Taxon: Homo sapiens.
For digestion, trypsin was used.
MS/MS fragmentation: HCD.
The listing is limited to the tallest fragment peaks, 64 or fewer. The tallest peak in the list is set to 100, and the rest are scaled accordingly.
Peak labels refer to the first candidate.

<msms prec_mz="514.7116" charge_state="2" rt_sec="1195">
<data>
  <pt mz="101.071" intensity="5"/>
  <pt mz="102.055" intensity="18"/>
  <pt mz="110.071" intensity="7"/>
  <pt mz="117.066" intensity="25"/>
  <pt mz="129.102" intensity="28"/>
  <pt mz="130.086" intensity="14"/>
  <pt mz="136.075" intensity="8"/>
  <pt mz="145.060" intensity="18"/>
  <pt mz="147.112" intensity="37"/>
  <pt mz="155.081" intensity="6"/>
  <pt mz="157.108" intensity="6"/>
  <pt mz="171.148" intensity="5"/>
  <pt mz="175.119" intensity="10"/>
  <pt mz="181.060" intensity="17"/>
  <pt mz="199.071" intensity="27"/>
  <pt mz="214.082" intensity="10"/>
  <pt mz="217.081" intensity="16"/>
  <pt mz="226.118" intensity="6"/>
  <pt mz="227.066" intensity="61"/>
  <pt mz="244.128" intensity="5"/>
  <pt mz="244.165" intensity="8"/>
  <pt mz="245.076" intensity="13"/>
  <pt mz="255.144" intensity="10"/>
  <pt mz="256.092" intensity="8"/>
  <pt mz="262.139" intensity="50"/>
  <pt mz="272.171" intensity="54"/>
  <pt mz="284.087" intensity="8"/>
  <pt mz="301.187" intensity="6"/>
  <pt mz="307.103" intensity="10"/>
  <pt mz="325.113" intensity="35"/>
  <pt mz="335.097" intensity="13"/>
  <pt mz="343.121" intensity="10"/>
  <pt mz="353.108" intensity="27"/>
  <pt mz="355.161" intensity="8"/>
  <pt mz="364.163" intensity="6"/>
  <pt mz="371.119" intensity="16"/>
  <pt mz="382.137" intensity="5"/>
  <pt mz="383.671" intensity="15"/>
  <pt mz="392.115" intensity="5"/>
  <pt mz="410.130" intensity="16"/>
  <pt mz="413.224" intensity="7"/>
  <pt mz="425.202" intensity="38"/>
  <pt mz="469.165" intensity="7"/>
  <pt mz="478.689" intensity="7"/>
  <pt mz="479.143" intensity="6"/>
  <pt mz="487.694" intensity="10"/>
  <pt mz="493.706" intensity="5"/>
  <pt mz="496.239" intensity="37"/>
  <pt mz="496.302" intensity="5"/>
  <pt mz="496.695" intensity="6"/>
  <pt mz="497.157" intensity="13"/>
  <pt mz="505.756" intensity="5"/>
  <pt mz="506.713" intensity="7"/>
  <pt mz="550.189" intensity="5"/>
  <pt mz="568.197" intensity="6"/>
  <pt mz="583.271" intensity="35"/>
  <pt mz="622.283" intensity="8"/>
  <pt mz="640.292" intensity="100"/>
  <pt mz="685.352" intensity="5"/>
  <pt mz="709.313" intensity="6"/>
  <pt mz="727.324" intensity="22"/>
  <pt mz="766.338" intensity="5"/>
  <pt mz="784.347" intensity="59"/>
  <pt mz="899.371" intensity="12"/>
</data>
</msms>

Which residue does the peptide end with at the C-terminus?
Lysine (K).

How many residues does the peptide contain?
A total of 10 residues.

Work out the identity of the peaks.
y1 at 147.112; y2 at 262.139; y3 at 425.202; y4 at 496.239; y5 at 583.271; y6 at 640.292; y7 at 727.324; y7 2+ at 364.163; y8 at 784.347; y9 at 899.371; b2 at 245.076; y1-H2O at 129.102; y1-NH3 at 130.086; y2-H2O at 244.128; y6-H2O at 622.283; y7-H2O at 709.313; y7-H2O 2+ at 355.161; y8-H2O at 766.338; y8-H2O 2+ at 383.671; b2-H2O at 227.066; b3-H2O at 284.087; b4-H2O at 371.119; a1 at 102.055; a2 at 217.081; internal-GS-CO at 117.066; internal-GS at 145.060; immonium Y at 136.075

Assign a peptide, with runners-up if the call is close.
EDGSGSAYDK - very strong

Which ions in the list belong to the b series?
b2.

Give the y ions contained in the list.
y1, y2, y3, y4, y5, y6, y7, y8 and y9.

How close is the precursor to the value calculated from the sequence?
A theoretical m/z of 514.7120 puts the error at -0.8 ppm.